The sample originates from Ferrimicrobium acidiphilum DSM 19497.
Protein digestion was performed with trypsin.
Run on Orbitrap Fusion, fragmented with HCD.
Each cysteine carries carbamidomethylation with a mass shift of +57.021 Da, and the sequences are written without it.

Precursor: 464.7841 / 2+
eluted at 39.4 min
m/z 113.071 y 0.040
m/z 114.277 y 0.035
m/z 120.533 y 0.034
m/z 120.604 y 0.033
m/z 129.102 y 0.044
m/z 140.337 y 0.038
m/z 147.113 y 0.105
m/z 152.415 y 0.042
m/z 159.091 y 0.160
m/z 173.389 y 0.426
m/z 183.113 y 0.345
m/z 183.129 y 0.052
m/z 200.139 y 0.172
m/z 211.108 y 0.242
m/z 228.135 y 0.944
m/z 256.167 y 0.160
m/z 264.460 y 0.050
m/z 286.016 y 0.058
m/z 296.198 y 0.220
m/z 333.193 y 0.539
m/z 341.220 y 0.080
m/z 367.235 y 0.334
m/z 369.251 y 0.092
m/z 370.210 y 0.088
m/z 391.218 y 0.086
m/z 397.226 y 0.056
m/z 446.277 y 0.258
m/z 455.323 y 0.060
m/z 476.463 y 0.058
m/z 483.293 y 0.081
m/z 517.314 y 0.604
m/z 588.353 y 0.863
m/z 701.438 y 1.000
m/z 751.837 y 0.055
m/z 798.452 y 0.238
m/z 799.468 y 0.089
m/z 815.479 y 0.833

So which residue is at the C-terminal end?
The residue is lysine (K).

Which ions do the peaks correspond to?
147.113  y1 +K
333.193  y2 +W
446.277  y3 +L
517.314  y4 +A
588.353  y5 +A
701.438  y6 +L
815.479  y7 +N
228.135  b2 +LN
341.220  b3 +L
483.293  b5 +AA
129.102  y1-H2O
798.452  y7-NH3
211.108  b2-NH3
200.139  a2
256.167  int LAA
369.251  int LAAL
370.210  int NLAA
159.091  immonium W

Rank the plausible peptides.
LNLAALWK (firm)

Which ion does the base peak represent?
m/z 701.438 is identified as y6, representing the last 6 residues (LAALWK), charge 1+.